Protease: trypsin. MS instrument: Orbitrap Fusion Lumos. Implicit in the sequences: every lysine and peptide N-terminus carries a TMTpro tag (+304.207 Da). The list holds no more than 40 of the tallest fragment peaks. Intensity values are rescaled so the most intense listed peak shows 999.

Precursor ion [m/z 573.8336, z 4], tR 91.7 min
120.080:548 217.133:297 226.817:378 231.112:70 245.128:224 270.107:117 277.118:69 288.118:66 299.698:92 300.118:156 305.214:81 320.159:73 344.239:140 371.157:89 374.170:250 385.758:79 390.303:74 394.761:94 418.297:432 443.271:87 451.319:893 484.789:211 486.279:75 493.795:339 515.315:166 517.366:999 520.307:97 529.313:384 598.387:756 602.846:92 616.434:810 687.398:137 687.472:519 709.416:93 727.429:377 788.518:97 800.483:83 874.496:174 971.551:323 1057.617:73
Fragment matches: imm. F at 120.080 | int. PF-CO at 217.133 | int. PF at 245.128 | int. ATD-H2O at 270.107 | int. FE at 277.118 | int. ATD at 288.118 | y(2)++ at 299.698 | tag ion at 305.214 | int. TAF at 320.159 | int. PFE at 374.170 | a(1) at 390.303 | b(1) at 418.297 | y(1) at 451.319 | y(5)++ at 486.279 | b(2) at 517.366 | y(2) at 598.387 | b(3) at 616.434 | b(4) at 687.472 | y(3)-H2O at 709.416 | y(3) at 727.429 | b(5) at 788.518 | y(4) at 874.496 | y(5) at 971.551 | b(8)-H2O at 1057.617
Possible peptides:
#1 LVVATDTAFVPFEFK	secure
Molecular formula: C98[13C]14H172N18[15N]4O28; Precursor mass error: -0.4 ppm; Explained intensity: 74%; Cleavages seen: 10 of 14; Neutral mass: 2291.305 Da; Order not shown by the fragments: D6-V10